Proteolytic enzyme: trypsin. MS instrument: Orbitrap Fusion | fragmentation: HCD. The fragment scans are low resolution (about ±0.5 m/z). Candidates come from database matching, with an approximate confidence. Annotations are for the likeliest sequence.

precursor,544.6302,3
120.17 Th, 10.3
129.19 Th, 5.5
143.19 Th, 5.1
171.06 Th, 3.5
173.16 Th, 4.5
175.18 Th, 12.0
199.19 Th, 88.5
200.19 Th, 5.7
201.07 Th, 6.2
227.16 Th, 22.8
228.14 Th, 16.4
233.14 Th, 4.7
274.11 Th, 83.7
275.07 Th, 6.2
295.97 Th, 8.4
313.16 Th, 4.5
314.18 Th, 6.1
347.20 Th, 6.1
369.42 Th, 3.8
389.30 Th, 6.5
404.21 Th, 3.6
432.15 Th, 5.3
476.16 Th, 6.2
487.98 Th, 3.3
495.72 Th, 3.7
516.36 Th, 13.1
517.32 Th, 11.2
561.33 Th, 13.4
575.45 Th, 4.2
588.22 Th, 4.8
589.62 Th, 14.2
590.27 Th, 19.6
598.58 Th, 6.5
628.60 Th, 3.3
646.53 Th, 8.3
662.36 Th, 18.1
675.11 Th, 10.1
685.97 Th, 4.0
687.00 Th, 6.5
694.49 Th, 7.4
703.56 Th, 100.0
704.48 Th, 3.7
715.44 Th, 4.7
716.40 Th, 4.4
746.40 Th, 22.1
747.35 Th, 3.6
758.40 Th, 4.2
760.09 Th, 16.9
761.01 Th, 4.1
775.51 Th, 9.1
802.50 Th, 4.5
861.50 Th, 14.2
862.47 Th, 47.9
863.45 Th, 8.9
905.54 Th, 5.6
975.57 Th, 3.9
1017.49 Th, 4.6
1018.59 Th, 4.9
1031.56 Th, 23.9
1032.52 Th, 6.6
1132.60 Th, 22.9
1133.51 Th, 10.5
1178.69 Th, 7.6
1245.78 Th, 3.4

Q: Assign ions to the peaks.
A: y1 +R 175.18 | y2 +V 274.11 | y3 +D 389.30 | y5 +GD 561.33 | y7 +GK 746.40 | y8 +D 861.50 | y9++ +L 487.98 | y10 +G 1031.56 | y10++ 516.36 | y11 +F 1178.69 | y11++ 590.27 | y12++ +L 646.53 | y13++ +G 675.11 | y14++ +G 703.56 | y15++ +L 760.09 | b2 +LL 227.16 | y14-H2O++ 694.49 | a2 199.19 | F immonium 120.17 | y7 isotope 747.35 | y10 isotope 1032.52

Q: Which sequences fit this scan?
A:
* LLGGLFGLDGKGDDVR (confidence 99%)

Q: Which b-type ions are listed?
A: b2.

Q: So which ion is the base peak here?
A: That peak, m/z 703.56, is y14++: the last 14 residues (GGLFGLDGKGDDVR), charge 2+.

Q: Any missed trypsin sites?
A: Missed after K11; count 1.